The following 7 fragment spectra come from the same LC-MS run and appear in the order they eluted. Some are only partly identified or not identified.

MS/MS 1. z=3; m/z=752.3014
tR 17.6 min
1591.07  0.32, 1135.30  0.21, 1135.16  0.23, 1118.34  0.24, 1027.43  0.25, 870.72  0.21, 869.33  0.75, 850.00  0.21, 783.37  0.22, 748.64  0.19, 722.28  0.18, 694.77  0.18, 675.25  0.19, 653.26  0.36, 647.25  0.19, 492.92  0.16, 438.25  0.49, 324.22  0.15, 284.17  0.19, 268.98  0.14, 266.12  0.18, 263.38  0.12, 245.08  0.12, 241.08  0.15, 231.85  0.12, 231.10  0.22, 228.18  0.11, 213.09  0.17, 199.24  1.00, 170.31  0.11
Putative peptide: HQEEESETEEDEEDTPGHK (90%)
Calculated monoisotopic mass: 2253.8782 Da
Intensity explained: 36%
Bond coverage: 7 of 18
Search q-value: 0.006
Order taken from the database: H1-Q2, S6-E7, T8-E10, D11-E12, E13-T15, P16-G17, H18-K19
Fragment ions: b2 266.12; y2 284.17; y4 438.25; b5 653.26; b6-H2O 722.28; y7 783.37; b7 869.33; y9 1027.43

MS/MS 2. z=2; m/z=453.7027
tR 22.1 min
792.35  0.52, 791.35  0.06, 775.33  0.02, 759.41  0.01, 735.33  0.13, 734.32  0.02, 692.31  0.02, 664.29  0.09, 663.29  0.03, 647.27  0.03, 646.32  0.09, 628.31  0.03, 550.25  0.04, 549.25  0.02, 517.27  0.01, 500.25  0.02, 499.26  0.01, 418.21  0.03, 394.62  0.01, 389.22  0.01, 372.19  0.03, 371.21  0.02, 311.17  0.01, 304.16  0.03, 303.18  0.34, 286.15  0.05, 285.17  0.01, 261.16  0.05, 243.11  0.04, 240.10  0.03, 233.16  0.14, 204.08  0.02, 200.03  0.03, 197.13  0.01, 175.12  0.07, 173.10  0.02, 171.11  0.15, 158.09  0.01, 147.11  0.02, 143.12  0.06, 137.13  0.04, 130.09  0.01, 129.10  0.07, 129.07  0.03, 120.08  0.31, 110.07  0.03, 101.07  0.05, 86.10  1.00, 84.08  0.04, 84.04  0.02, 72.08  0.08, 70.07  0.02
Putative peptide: MEEQQNK (90%)
Calculated monoisotopic mass: 905.3913 Da
Intensity explained: 11%
Bond coverage: 5 of 6
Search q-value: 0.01
Order taken from the database: M1-E2
Fragment ions: E-H2O immonium 84.04; K-NH3 immonium 84.08; Q immonium 101.07; y1-H2O 129.10; y1-NH3 130.09; y1 147.11; y2 261.16; y3-H2O 371.21; y3-NH3 372.19; y3 389.22; y4-H2O 499.26; y4-NH3 500.25; y4 517.27; y5-H2O 628.31; y5 646.32

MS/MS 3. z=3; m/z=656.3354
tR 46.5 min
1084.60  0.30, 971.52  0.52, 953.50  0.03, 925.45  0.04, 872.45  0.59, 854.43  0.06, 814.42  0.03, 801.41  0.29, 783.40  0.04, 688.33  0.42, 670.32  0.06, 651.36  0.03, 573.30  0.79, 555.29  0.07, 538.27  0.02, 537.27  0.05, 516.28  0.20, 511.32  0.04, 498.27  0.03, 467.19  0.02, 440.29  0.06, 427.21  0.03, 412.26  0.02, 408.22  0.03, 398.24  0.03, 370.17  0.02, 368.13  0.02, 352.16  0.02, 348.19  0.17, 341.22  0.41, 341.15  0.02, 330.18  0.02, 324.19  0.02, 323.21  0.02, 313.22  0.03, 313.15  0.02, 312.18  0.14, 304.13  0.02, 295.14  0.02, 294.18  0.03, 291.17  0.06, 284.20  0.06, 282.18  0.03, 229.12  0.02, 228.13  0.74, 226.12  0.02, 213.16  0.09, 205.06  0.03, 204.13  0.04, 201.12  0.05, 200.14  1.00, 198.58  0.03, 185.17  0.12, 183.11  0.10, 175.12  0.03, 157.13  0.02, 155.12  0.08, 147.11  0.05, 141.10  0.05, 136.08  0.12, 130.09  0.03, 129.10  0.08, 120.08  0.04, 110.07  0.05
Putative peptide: unassigned
Part of the spectrum fits: NIIVAIDGPAGSGK (2+, m/z 656.37): y1 147.11; y2 204.13; b2 228.13; y3 291.17; b3 341.22; y4 348.19; b4 440.29; b5 511.32; y6 516.28; y7 573.30; y8 688.33; y9 801.41; y10 872.45; y11 971.52; y12 1084.60

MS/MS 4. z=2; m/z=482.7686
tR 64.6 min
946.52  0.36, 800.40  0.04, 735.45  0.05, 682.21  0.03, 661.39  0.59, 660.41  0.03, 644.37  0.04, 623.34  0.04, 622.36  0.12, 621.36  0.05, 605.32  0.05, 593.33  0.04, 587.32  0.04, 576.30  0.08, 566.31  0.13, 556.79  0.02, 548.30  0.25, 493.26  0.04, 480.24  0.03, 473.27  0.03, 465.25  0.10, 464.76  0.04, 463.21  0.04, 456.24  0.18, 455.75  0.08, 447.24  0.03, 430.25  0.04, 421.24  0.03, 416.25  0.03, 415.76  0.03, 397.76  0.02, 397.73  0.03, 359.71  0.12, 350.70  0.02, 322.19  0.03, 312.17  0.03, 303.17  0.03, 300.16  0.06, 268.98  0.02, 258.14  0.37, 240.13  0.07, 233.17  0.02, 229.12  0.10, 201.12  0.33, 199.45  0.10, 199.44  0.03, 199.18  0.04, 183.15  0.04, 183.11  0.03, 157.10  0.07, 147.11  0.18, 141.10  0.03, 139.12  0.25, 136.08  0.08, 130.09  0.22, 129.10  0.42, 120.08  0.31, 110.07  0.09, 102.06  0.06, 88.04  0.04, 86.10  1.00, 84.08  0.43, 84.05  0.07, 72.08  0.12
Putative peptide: none found

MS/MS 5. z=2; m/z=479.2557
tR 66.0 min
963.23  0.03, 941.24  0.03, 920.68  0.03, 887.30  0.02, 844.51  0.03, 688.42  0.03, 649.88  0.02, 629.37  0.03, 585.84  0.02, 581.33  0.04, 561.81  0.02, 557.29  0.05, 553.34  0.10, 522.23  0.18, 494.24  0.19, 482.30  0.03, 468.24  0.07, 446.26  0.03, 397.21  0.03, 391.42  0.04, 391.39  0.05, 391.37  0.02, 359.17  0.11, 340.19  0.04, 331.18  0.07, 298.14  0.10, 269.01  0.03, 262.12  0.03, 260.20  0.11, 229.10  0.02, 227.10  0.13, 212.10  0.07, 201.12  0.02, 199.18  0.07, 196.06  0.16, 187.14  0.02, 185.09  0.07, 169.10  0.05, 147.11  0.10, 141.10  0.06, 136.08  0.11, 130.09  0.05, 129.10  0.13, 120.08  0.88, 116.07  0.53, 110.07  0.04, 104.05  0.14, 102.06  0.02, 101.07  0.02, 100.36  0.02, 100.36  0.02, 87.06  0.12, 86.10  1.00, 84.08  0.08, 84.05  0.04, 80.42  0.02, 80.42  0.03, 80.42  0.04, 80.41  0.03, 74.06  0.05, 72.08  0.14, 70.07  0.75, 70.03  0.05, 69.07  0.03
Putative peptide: APEIGLFNP (60%)
Fragment ions: P immonium 70.07; E-H2O immonium 84.05; L/I immonium 86.10; N immonium 87.06; E immonium 102.06; y1 116.07; F immonium 120.08; a2 141.10; b2 169.10; y2-H2O 212.10; internal-PE 227.10; internal-FN 262.12; b3 298.14; internal-PEI 340.19; y3-H2O 359.17; internal-PEIG 397.21; b5 468.24; a6 553.34; b6 581.33

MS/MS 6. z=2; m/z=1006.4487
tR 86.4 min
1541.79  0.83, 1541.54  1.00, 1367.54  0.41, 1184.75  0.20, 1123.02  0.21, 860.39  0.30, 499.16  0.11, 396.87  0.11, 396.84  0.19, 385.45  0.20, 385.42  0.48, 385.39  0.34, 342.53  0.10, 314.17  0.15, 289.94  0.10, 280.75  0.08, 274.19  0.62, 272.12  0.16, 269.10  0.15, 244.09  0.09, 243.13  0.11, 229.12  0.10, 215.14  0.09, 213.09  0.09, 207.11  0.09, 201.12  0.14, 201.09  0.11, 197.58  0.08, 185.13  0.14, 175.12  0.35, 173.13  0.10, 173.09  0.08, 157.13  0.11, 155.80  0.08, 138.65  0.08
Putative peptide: no peptide assigned

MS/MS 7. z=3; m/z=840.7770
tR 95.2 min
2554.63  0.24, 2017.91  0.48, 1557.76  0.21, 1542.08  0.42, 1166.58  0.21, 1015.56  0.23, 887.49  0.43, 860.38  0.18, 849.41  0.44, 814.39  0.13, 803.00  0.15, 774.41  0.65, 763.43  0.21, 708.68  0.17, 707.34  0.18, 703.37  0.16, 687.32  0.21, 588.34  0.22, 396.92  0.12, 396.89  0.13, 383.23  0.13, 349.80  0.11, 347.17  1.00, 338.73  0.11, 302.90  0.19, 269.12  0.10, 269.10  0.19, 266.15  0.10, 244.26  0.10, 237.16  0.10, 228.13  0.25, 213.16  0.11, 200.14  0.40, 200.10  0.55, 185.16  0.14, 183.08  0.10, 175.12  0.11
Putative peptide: unidentified

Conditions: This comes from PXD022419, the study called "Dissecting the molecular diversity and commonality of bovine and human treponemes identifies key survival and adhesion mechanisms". Sample conditions: organism: Treponema phagedenis; material: cell pellet. Peptides were generated by digestion with trypsin. The experiment used Q Exactive as its mass spectrometer.